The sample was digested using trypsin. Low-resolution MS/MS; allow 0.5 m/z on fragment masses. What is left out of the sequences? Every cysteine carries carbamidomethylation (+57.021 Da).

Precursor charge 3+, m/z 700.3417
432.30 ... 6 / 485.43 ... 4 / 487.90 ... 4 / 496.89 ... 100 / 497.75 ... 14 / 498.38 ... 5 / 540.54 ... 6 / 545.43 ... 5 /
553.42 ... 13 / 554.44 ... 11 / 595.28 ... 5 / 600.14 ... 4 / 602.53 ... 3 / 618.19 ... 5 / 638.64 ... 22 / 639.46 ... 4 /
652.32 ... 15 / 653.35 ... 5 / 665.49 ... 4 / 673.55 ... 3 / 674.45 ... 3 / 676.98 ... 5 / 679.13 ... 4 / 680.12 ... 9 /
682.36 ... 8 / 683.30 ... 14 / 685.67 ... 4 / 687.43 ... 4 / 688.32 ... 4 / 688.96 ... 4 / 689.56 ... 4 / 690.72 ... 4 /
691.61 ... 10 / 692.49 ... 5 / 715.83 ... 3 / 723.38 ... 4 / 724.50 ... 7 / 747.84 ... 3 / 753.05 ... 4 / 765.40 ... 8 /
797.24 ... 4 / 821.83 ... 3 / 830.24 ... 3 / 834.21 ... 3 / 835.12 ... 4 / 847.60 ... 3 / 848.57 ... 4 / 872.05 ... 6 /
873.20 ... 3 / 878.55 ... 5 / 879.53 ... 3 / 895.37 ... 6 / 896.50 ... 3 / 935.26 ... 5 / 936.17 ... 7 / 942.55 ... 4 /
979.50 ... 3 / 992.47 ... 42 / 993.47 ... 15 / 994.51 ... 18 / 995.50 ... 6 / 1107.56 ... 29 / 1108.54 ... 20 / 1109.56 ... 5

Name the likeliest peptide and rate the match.
1. TKPDYELFLPGDAGYGAER (99%)

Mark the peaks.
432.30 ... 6 y4 / 485.43 ... 4 n/a / 487.90 ... 4 n/a / 496.89 ... 100 y10²⁺ / 497.75 ... 14 n/a / 498.38 ... 5 n/a / 540.54 ... 6 n/a / 545.43 ... 5 n/a /
553.42 ... 13 y11²⁺ / 554.44 ... 11 n/a / 595.28 ... 5 y5 / 600.14 ... 4 n/a / 602.53 ... 3 n/a / 618.19 ... 5 n/a / 638.64 ... 22 n/a / 639.46 ... 4 n/a /
652.32 ... 15 y6 / 653.35 ... 5 y6 iso1 / 665.49 ... 4 n/a / 673.55 ... 3 n/a / 674.45 ... 3 n/a / 676.98 ... 5 n/a / 679.13 ... 4 n/a / 680.12 ... 9 b12-H2O²⁺ /
682.36 ... 8 n/a / 683.30 ... 14 y13²⁺ / 685.67 ... 4 n/a / 687.43 ... 4 n/a / 688.32 ... 4 n/a / 688.96 ... 4 n/a / 689.56 ... 4 n/a / 690.72 ... 4 n/a /
691.61 ... 10 n/a / 692.49 ... 5 n/a / 715.83 ... 3 n/a / 723.38 ... 4 y7 / 724.50 ... 7 n/a / 747.84 ... 3 y14²⁺ / 753.05 ... 4 n/a / 765.40 ... 8 n/a /
797.24 ... 4 n/a / 821.83 ... 3 n/a / 830.24 ... 3 n/a / 834.21 ... 3 n/a / 835.12 ... 4 n/a / 847.60 ... 3 n/a / 848.57 ... 4 n/a / 872.05 ... 6 n/a /
873.20 ... 3 n/a / 878.55 ... 5 n/a / 879.53 ... 3 n/a / 895.37 ... 6 y9 / 896.50 ... 3 y9 iso1 / 935.26 ... 5 n/a / 936.17 ... 7 n/a / 942.55 ... 4 n/a /
979.50 ... 3 n/a / 992.47 ... 42 y10 / 993.47 ... 15 y10 iso1 / 994.51 ... 18 b8 / 995.50 ... 6 b8 iso1 / 1107.56 ... 29 b9 / 1108.54 ... 20 b9 iso1 / 1109.56 ... 5 n/a